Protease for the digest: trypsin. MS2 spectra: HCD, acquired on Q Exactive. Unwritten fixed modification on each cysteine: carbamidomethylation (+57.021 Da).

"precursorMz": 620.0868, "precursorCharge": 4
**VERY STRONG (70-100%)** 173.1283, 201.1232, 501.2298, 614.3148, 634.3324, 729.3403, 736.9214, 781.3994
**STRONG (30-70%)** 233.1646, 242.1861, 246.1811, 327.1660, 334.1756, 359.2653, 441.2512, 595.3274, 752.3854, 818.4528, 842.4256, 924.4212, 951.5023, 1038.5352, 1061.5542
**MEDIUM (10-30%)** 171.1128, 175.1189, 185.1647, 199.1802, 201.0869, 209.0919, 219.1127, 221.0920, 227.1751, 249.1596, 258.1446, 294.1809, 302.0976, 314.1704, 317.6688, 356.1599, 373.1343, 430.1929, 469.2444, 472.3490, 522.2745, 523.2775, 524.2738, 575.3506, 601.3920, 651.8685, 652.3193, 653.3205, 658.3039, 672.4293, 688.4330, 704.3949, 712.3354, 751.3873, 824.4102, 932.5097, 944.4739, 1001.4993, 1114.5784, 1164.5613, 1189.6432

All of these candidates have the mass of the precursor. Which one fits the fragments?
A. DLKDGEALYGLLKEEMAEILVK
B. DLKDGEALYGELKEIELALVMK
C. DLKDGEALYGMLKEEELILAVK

A
Matched b and y ions: 15 for A, 6 for B and 6 for C.

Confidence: 0.99
Peaks accounted for:
mz,ion
201.1232,a2
246.1811,y2
302.0976,internal DGE
314.1704,internal EAL
334.1756,internal LYG
359.2653,y3
373.1343,internal DGEA
430.1929,internal KDGE
472.3490,y4
522.2745,y9-H2O++
595.3274,y10++
601.3920,y5
651.8685,y11++
658.3039,b6
672.4293,y6
729.3403,b7
736.9214,y13++
818.4528,y14++
824.4102,b8-H2O
842.4256,b8
932.5097,y8
1061.5542,y9
1189.6432,y10